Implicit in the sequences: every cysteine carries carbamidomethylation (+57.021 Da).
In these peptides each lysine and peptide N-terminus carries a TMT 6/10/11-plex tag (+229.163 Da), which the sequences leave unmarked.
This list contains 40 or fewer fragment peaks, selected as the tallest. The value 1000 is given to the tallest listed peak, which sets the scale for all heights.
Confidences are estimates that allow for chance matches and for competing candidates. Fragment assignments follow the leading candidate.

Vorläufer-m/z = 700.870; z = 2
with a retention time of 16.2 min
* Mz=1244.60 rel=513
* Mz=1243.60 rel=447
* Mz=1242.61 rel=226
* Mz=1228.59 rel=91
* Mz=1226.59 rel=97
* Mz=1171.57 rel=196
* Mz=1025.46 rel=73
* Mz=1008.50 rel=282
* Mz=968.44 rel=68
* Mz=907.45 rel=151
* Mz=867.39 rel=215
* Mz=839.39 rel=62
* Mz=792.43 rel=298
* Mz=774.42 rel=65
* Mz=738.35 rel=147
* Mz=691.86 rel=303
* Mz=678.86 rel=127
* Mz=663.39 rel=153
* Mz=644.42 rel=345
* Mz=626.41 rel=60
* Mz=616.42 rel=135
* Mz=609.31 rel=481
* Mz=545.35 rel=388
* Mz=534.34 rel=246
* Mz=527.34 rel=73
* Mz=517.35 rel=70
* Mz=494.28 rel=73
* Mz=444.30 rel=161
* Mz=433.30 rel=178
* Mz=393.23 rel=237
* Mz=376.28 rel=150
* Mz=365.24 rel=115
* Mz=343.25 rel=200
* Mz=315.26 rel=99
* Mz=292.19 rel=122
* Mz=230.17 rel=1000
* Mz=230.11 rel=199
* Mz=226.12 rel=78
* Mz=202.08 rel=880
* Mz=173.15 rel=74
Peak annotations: {"230.17": "tag ion", "365.24": "a1", "376.28": "y1", "393.23": "b1", "433.30": "y2", "494.28": "b2", "534.34": "y3", "609.31": "b3", "663.39": "y4", "691.86": "precursor-H2O++", "738.35": "b4", "774.42": "y5-H2O", "792.43": "y5", "839.39": "a5", "867.39": "b5", "907.45": "y6", "968.44": "b6", "1008.50": "y7", "1025.46": "b7"}
Peptide: YTDEETGK
Est. probability: 0.99
Mods: only the fixed ones | Elemental formula: C55[13C]8H99N11[15N]2O22 | Calculated monoisotopic mass: 1399.7237 Da | Measured neutral mass: 1399.725 Da

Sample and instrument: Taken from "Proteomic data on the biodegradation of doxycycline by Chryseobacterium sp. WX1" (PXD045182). Species sampled: Chryseobacterium sp. P567. Conditions of this sample: strain: WX1; material: cells; time: 24 h; medium: doxycycline degradation medium. Proteolysis: trypsin. Instrument and fragmentation method: Orbitrap Exploris 480, HCD.